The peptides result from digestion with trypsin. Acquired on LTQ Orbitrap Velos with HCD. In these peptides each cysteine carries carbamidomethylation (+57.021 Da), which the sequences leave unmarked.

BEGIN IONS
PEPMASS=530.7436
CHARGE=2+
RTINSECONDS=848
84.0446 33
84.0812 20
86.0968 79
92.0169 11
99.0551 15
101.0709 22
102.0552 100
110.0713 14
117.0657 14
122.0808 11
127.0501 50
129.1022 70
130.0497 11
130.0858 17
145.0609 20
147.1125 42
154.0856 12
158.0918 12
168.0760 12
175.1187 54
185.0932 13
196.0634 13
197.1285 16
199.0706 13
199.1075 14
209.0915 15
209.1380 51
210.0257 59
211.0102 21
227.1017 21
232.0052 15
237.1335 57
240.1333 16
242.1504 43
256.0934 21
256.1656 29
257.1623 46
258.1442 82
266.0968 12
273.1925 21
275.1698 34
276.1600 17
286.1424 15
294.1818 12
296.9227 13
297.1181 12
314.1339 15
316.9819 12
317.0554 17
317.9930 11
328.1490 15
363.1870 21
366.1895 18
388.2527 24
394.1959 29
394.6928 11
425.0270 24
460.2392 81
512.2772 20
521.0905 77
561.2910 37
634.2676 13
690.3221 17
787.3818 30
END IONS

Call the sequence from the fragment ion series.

Precursor neutral mass is 1059.473 Da (m/z 530.7436, charge state 2+).

From the C-terminus, the y series, with water plus one proton (19.018) as its origin:
y1 147.1125: +128.0947 = K
y2 276.1600: +129.0475 = E
y3 363.1870: +87.0270 = S
y4 460.2392: +97.0522 = P
y5 561.2910: +101.0518 = T
y6 690.3221: +129.0311 = E
y7 787.3818: +97.0597 = P
Beyond the last y ion, up to the whole peptide (MH+): 273.10 = a gap that fits C(+57.02) + L/I, or S + W (order open)

Sequence with mass gaps: [gap 273.10]PETPSEK.

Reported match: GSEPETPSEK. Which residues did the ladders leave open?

The gap of 273.10 is GSE, calculated 273.096.
Calculated mass 1059.472 Da; observed 1059.473 Da.

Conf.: secure, 99%
Fragment annotation: imm. E (102.0552), y2-18 (258.1442), y4 (460.2392), y1-18 (129.1022), b2-18 (127.0501), y1 (147.1125), y5 (561.2910), imm. E-18 (84.0446), y7 (787.3818), y7^2+ (394.1959), y3 (363.1870), b3-18 (256.0934), b2 (145.0609), imm. K-17 (84.0812), y1-17 (130.0858), y6 (690.3221), y2 (276.1600), internal PET (328.1490), internal SEP (314.1339), a2 (117.0657)